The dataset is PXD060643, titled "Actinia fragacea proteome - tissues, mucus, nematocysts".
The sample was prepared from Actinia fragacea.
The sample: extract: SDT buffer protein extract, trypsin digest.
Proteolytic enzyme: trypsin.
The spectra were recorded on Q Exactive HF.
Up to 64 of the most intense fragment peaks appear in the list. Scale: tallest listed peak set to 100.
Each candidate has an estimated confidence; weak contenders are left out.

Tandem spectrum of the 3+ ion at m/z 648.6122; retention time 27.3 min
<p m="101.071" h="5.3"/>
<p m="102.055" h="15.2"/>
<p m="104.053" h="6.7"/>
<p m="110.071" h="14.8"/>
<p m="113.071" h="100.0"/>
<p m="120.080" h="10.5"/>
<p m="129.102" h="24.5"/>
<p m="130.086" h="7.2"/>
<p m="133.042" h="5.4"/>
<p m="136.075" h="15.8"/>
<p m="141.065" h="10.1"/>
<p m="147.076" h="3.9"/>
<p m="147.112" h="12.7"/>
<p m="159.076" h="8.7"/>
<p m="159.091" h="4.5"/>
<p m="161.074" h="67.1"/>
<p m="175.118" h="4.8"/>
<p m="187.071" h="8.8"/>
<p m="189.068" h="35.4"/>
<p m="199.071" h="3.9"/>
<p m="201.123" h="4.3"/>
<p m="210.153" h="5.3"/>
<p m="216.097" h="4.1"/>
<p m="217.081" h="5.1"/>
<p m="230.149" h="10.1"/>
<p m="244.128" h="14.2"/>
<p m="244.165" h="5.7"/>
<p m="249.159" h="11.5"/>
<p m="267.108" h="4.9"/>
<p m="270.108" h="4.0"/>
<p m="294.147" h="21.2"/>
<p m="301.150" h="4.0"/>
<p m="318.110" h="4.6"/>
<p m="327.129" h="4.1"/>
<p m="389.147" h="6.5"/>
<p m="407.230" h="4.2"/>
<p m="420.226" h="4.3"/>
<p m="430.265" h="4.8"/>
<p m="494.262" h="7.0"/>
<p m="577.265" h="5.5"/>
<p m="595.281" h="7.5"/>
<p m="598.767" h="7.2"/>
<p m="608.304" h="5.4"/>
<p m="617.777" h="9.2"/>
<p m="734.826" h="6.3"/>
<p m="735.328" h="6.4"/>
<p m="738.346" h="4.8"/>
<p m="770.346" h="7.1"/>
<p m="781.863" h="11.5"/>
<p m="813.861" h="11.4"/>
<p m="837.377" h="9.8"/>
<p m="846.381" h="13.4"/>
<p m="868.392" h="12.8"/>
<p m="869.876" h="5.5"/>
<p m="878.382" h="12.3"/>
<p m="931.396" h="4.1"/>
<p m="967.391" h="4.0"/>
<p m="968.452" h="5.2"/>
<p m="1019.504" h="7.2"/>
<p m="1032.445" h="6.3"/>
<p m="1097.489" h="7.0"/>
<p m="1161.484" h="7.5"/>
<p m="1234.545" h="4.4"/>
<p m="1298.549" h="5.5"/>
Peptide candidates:
- GMESAGIHETC(cam)YNSIM(ox)K 0.99
PTMs: carbamidomethylation on C11 and oxidation on M16
Formula: C79H126N22O29S3
Calculated monoisotopic mass: 1942.8223 Da
Mass error: -3.9 ppm
Intensity explained: 56%
Backbone bonds with an ion: 13 of 16
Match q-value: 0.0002
Protein match: Actin, cytoplasmic-like (LOC116301916, A0A6P8IJM9)
Neutral mass: 1942.815 Da
Matched peaks: y1 = 147.112; y2 = 294.147; y3 = 407.230; y4 = 494.262; y5 = 608.304; y7 = 931.396; y8 = 1032.445; y9 = 1161.484; y10 = 1298.549; y12++ = 734.826; y13++ = 770.346; y14++ = 813.861; y15++ = 878.382; b2 = 189.068; b3 = 318.110; y1-H2O = 129.102; y1-NH3 = 130.086; y2-CH4SO = 230.149; y4-CH4SO = 430.265; y8-CH4SO = 968.452; y9-CH4SO = 1097.489; y10-CH4SO = 1234.545; y13-CH4SO++ = 738.346; y14-CH4SO++ = 781.863; y15-CH4SO++ = 846.381; y15-NH3++ = 869.876; a2 = 161.074; internal SAG = 216.097; E immonium = 102.055; M immonium = 104.053; H immonium = 110.071; C(cam) immonium = 133.042; Y immonium = 136.075; y12++ isotope = 735.328